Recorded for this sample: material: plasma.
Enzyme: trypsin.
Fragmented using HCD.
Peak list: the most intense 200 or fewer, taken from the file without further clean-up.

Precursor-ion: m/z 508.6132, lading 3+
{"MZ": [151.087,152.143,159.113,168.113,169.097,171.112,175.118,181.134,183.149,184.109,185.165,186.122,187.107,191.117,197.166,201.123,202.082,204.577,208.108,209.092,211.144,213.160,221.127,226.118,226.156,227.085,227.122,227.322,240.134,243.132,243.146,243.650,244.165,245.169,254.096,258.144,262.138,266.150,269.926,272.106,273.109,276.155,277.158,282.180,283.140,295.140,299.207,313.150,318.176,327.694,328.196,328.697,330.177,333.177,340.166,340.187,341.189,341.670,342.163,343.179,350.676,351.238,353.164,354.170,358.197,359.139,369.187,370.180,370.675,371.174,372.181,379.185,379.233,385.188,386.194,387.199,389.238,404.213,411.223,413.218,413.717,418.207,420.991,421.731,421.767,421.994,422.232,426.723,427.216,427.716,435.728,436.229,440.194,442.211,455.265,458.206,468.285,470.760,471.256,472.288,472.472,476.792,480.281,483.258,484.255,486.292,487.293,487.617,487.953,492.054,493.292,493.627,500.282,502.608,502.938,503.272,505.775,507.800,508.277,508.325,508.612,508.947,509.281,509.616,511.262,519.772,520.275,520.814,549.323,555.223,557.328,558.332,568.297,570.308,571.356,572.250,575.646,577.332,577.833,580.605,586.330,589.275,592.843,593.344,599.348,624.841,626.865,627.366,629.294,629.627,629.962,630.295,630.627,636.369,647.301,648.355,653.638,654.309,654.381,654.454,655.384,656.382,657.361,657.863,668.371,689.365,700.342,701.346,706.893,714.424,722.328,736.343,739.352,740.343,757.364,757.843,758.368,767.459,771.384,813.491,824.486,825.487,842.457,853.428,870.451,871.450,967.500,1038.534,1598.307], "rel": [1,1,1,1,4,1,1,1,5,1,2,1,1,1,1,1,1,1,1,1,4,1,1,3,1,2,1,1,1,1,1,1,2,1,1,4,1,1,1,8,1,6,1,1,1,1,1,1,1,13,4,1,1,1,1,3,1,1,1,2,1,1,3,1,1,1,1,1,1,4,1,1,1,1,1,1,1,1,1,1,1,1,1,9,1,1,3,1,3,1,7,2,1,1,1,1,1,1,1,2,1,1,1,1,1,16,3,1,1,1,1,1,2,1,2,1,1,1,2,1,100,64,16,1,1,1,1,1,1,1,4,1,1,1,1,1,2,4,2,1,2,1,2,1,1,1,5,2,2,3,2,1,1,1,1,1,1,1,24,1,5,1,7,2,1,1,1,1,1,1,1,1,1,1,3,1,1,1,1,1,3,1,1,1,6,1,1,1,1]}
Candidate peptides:
- C(+39.99)KVSNKGLPAPIEK (prob. 0.75)
Neutral mass: 1522.818 Da
Identified fragments:
159.11: int VS-CO
169.10: int PA
171.11: int GL
183.15: int LP-CO
186.12: int KG
187.11: int VS
202.08: int SN
211.14: int LP
243.13: int IE
243.15: int NK
243.65: y4^2
254.10: b2-H2O
258.14: y2-H2O
266.15: int PAP
272.11: b2
273.11: b2 iso1
276.16: y2
277.16: y2 iso1
282.18: int LPA
299.21: int KGL
327.69: y6^2
328.20: y6^2 iso1
328.70: y6^2 iso2
330.18: int SNK
340.19: int PIE
341.19: int PIE iso1
341.67: b6-H2O^2
342.16: b6-NH3^2
343.18: a3
350.68: b6^2
353.16: b3-H2O
354.17: b3-H2O iso1
370.18: b7-H2O^2
370.68: b7-NH3^2
371.17: b3
372.18: b3 iso1
379.19: b7^2
379.23: int LPAP
387.20: int SNKG
389.24: y3
411.22: int APIE
426.72: b8-H2O^2
427.22: b8-NH3^2
427.72: b8-NH3^2 iso1
435.73: b8^2
436.23: b8^2 iso1
440.19: b4-H2O
458.21: b4
468.29: y4-H2O
476.79: y9^2
484.26: b9^2
486.29: y4
487.29: y4 iso1
502.61: prec-H2O^3
502.94: prec-NH3^3
503.27: prec-NH3^3 iso1
508.28: int PAPIE
508.61: prec^3
508.95: prec^3 iso1
509.28: prec^3 iso2
509.62: prec^3 iso3
511.26: b10-NH3^2
519.77: b10^2
520.28: b10^2 iso1
555.22: b5-NH3
557.33: y5
558.33: y5 iso1
568.30: b11^2
572.25: b5
577.33: y11^2
577.83: y11^2 iso1
624.84: b12^2
626.87: y12^2
627.37: y12^2 iso1
636.37: y6-H2O
654.38: y6
655.38: y6 iso1
656.38: y6 iso2
689.37: b13^2
700.34: b6
701.35: b6 iso1
739.35: b7-H2O
740.34: b7-NH3
757.36: b7
758.37: b7 iso1
767.46: y7
824.49: y8
825.49: y8 iso1
842.46: a8
853.43: b8-NH3
870.45: b8
871.45: b8 iso1
967.50: b9
1038.53: b10